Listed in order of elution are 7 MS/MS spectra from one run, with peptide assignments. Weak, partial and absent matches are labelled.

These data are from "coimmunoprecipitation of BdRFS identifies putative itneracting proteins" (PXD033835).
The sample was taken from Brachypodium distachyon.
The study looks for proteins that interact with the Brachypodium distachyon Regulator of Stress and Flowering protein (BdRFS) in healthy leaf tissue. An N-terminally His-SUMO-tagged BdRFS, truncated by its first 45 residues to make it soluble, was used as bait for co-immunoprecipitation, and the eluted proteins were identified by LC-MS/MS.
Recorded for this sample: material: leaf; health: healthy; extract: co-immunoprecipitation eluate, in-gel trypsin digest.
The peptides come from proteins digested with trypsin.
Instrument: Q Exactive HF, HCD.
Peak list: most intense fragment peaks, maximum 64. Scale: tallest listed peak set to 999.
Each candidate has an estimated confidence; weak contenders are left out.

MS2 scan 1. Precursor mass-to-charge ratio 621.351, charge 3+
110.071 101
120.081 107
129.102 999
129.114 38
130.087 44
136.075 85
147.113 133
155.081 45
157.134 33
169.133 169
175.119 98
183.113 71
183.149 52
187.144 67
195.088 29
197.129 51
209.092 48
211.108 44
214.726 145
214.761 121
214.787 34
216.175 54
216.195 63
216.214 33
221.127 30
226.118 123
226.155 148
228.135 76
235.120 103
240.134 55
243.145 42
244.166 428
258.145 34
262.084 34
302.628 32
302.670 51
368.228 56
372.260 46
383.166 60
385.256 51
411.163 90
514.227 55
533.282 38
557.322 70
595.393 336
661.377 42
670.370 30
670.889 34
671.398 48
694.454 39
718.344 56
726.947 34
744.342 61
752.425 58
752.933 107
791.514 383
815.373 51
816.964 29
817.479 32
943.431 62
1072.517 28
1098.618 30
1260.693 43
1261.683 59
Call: GSEHPHVAQKPVPLPIR
Confidence: 0.98
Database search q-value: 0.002; Species: Brachypodium distachyon; Observed mass: 1861.031 Da; Stretches of unproven order: G1-H4, P5-V7, P11-V12, P13-L14, P15-I16
Peak identities:
110.071 101 Imm-H
120.081 107 n/a
129.102 999 n/a
129.114 38 Imm-R
130.087 44 n/a
136.075 85 n/a
147.113 133 n/a
155.081 45 n/a
157.134 33 n/a
169.133 169 n/a
175.119 98 y(1)
183.113 71 n/a
183.149 52 n/a
187.144 67 n/a
195.088 29 n/a
197.129 51 n/a
209.092 48 n/a
211.108 44 n/a
214.726 145 n/a
214.761 121 n/a
214.787 34 n/a
216.175 54 n/a
216.195 63 n/a
216.214 33 n/a
221.127 30 n/a
226.118 123 n/a
226.155 148 n/a
228.135 76 n/a
235.120 103 n/a
240.134 55 n/a
243.145 42 n/a
244.166 428 n/a
258.145 34 n/a
262.084 34 n/a
302.628 32 n/a
302.670 51 n/a
368.228 56 y(3)-NH3
372.260 46 n/a
383.166 60 a(4)
385.256 51 y(3)
411.163 90 b(4)
514.227 55 n/a
533.282 38 int. PHVAQ
557.322 70 n/a
595.393 336 y(5)
661.377 42 int. PHVAQK
670.370 30 n/a
670.889 34 n/a
671.398 48 n/a
694.454 39 n/a
718.344 56 n/a
726.947 34 n/a
744.342 61 b(7)
752.425 58 n/a
752.933 107 n/a
791.514 383 y(7)
815.373 51 b(8)
816.964 29 n/a
817.479 32 n/a
943.431 62 b(9)
1072.517 28 n/a
1098.618 30 n/a
1260.693 43 n/a
1261.683 59 n/a

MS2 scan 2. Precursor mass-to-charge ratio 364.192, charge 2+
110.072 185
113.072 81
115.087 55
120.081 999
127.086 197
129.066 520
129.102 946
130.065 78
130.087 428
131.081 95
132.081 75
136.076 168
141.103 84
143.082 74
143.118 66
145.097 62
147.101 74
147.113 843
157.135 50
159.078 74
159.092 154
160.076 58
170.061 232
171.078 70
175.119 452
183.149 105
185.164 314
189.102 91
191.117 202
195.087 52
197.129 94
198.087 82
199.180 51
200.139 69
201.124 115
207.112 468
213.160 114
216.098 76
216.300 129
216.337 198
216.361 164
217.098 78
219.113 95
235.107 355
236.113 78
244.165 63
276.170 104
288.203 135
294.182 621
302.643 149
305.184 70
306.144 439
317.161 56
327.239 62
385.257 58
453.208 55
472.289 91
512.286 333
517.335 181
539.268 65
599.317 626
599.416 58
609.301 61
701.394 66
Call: GASFAFK
Confidence: 0.40
Observed mass: 726.369 Da
Peak identities:
110.072 185 n/a
113.072 81 n/a
115.087 55 n/a
120.081 999 Imm-F
127.086 197 n/a
129.066 520 b(2)
129.102 946 y(1)-H2O
130.065 78 n/a
130.087 428 y(1)-NH3
131.081 95 n/a
132.081 75 n/a
136.076 168 n/a
141.103 84 n/a
143.082 74 n/a
143.118 66 n/a
145.097 62 n/a
147.101 74 n/a
147.113 843 y(1)
157.135 50 n/a
159.078 74 n/a
159.092 154 n/a
160.076 58 n/a
170.061 232 n/a
171.078 70 n/a
175.119 452 n/a
183.149 105 n/a
185.164 314 n/a
189.102 91 n/a
191.117 202 n/a
195.087 52 n/a
197.129 94 n/a
198.087 82 b(3)-H2O
199.180 51 n/a
200.139 69 n/a
201.124 115 n/a
207.112 468 n/a
213.160 114 n/a
216.098 76 b(3)
216.300 129 n/a
216.337 198 n/a
216.361 164 n/a
217.098 78 n/a
219.113 95 n/a
235.107 355 n/a
236.113 78 n/a
244.165 63 n/a
276.170 104 y(2)-H2O
288.203 135 n/a
294.182 621 y(2)
302.643 149 n/a
305.184 70 n/a
306.144 439 int. ASF
317.161 56 n/a
327.239 62 n/a
385.257 58 n/a
453.208 55 n/a
472.289 91 n/a
512.286 333 y(4)
517.335 181 n/a
539.268 65 n/a
599.317 626 y(5)
599.416 58 n/a
609.301 61 n/a
701.394 66 n/a

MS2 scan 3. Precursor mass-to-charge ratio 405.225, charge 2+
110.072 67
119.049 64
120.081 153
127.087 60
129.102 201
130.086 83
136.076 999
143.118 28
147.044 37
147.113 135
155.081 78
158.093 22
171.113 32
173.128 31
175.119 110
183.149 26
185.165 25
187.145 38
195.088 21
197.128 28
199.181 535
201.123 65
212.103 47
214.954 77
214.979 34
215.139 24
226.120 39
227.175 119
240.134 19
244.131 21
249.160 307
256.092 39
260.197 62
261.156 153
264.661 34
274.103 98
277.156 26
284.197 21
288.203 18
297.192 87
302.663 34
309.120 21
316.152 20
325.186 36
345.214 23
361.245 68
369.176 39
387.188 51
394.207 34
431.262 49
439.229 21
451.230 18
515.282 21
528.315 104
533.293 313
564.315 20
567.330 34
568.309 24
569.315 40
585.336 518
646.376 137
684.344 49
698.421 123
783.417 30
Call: YLGDTLK
Confidence: 0.80
Observed mass: 808.435 Da
Peak identities:
110.072 67 n/a
119.049 64 n/a
120.081 153 n/a
127.087 60 n/a
129.102 201 y(1)-H2O
130.086 83 y(1)-NH3
136.076 999 Imm-Y
143.118 28 n/a
147.044 37 n/a
147.113 135 y(1)
155.081 78 n/a
158.093 22 n/a
171.113 32 n/a
173.128 31 n/a
175.119 110 n/a
183.149 26 n/a
185.165 25 n/a
187.145 38 n/a
195.088 21 n/a
197.128 28 n/a
199.181 535 n/a
201.123 65 n/a
212.103 47 n/a
214.954 77 n/a
214.979 34 n/a
215.139 24 n/a
226.120 39 n/a
227.175 119 n/a
240.134 19 n/a
244.131 21 n/a
249.160 307 a(2)
256.092 39 int. GDT-H2O
260.197 62 y(2)
261.156 153 n/a
264.661 34 n/a
274.103 98 int. GDT
277.156 26 b(2)
284.197 21 n/a
288.203 18 n/a
297.192 87 n/a
302.663 34 n/a
309.120 21 n/a
316.152 20 n/a
325.186 36 n/a
345.214 23 n/a
361.245 68 y(3)
369.176 39 n/a
387.188 51 int. LGDT
394.207 34 n/a
431.262 49 n/a
439.229 21 n/a
451.230 18 n/a
515.282 21 y(5)-H2O
528.315 104 n/a
533.293 313 y(5)
564.315 20 n/a
567.330 34 n/a
568.309 24 n/a
569.315 40 n/a
585.336 518 n/a
646.376 137 y(6)
684.344 49 n/a
698.421 123 n/a
783.417 30 n/a

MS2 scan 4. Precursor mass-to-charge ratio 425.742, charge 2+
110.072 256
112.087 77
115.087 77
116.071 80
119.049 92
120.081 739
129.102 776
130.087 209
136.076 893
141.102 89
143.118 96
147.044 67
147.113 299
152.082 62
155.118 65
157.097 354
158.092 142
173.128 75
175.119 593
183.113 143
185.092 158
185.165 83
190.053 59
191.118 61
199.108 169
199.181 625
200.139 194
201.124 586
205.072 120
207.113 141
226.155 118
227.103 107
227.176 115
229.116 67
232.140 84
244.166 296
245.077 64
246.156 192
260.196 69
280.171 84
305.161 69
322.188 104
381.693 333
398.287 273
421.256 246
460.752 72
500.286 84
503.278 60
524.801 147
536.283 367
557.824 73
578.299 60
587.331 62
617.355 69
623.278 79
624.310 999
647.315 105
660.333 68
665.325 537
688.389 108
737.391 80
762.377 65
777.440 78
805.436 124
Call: LISGFTGR
Confidence: 0.45
Observed mass: 849.469 Da
Peak identities:
110.072 256 n/a
112.087 77 Imm-R-NH3
115.087 77 n/a
116.071 80 n/a
119.049 92 n/a
120.081 739 Imm-F
129.102 776 n/a
130.087 209 n/a
136.076 893 n/a
141.102 89 n/a
143.118 96 n/a
147.044 67 n/a
147.113 299 n/a
152.082 62 n/a
155.118 65 n/a
157.097 354 n/a
158.092 142 y(1)-NH3
173.128 75 n/a
175.119 593 y(1)
183.113 143 n/a
185.092 158 n/a
185.165 83 n/a
190.053 59 n/a
191.118 61 n/a
199.108 169 n/a
199.181 625 a(2)
200.139 194 n/a
201.124 586 n/a
205.072 120 n/a
207.113 141 n/a
226.155 118 n/a
227.103 107 n/a
227.176 115 b(2)
229.116 67 n/a
232.140 84 y(2)
244.166 296 n/a
245.077 64 n/a
246.156 192 n/a
260.196 69 n/a
280.171 84 n/a
305.161 69 n/a
322.188 104 n/a
381.693 333 n/a
398.287 273 n/a
421.256 246 n/a
460.752 72 n/a
500.286 84 b(5)-H2O
503.278 60 n/a
524.801 147 n/a
536.283 367 n/a
557.824 73 n/a
578.299 60 n/a
587.331 62 n/a
617.355 69 n/a
623.278 79 n/a
624.310 999 y(6)
647.315 105 n/a
660.333 68 n/a
665.325 537 n/a
688.389 108 n/a
737.391 80 y(7)
762.377 65 n/a
777.440 78 n/a
805.436 124 n/a

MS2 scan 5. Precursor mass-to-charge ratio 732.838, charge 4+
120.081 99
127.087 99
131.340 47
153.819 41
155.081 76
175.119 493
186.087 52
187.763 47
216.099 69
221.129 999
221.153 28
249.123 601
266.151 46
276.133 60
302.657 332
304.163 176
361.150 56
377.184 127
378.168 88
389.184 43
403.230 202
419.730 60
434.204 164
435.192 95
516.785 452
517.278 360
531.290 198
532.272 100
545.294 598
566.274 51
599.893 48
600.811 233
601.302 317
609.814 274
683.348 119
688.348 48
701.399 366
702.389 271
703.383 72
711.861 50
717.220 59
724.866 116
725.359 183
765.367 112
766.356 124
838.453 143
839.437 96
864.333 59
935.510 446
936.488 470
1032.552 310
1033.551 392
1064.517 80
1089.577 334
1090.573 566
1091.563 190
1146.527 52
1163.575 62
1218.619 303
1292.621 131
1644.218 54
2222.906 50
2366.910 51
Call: unknown
Observed mass: 2927.323 Da

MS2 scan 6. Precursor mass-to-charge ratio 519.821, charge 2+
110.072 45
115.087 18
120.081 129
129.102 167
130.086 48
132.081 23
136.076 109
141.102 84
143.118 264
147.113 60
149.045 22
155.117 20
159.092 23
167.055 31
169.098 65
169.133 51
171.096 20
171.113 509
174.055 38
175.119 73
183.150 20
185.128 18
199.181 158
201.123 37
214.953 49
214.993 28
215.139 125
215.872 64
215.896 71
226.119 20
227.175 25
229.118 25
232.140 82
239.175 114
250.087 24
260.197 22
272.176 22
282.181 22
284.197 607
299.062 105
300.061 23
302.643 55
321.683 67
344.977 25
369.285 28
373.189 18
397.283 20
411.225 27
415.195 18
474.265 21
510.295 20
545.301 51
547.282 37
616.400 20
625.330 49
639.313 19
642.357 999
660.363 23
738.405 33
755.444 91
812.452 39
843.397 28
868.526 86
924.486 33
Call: AVLIPALEGR
Confidence: 0.95
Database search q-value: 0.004; Species: Brachypodium distachyon; Observed mass: 1037.627 Da; Stretches of unproven order: A1-V2, L7-E8
Peak identities:
110.072 45 n/a
115.087 18 n/a
120.081 129 n/a
129.102 167 n/a
130.086 48 n/a
132.081 23 n/a
136.076 109 n/a
141.102 84 int. PA-CO
143.118 264 a(2)
147.113 60 n/a
149.045 22 n/a
155.117 20 n/a
159.092 23 n/a
167.055 31 n/a
169.098 65 int. PA
169.133 51 n/a
171.096 20 n/a
171.113 509 b(2)
174.055 38 n/a
175.119 73 y(1)
183.150 20 n/a
185.128 18 int. AL
199.181 158 int. LI-CO
201.123 37 n/a
214.953 49 n/a
214.993 28 n/a
215.139 125 n/a
215.872 64 n/a
215.896 71 n/a
226.119 20 n/a
227.175 25 int. LI
229.118 25 n/a
232.140 82 y(2)
239.175 114 n/a
250.087 24 n/a
260.197 22 n/a
272.176 22 n/a
282.181 22 int. IPA
284.197 607 b(3)
299.062 105 n/a
300.061 23 n/a
302.643 55 n/a
321.683 67 y(6) 2+
344.977 25 n/a
369.285 28 a(4)
373.189 18 n/a
397.283 20 b(4)
411.225 27 int. PALE
415.195 18 n/a
474.265 21 y(4)
510.295 20 n/a
545.301 51 y(5)
547.282 37 n/a
616.400 20 n/a
625.330 49 y(6)-NH3
639.313 19 n/a
642.357 999 y(6)
660.363 23 n/a
738.405 33 n/a
755.444 91 y(7)
812.452 39 n/a
843.397 28 n/a
868.526 86 y(8)
924.486 33 n/a

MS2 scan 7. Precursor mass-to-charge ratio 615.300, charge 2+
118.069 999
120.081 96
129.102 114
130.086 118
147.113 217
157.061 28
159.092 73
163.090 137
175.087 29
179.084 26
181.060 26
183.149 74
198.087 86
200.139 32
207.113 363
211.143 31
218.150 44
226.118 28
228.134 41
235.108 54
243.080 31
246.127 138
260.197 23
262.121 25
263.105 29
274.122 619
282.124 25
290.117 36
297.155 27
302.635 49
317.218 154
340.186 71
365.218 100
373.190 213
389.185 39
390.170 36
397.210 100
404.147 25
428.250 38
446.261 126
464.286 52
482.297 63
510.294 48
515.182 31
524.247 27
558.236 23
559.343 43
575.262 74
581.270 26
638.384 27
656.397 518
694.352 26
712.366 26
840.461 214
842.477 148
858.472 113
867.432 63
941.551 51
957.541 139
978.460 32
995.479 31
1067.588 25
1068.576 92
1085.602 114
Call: unidentified
Observed mass: 1228.585 Da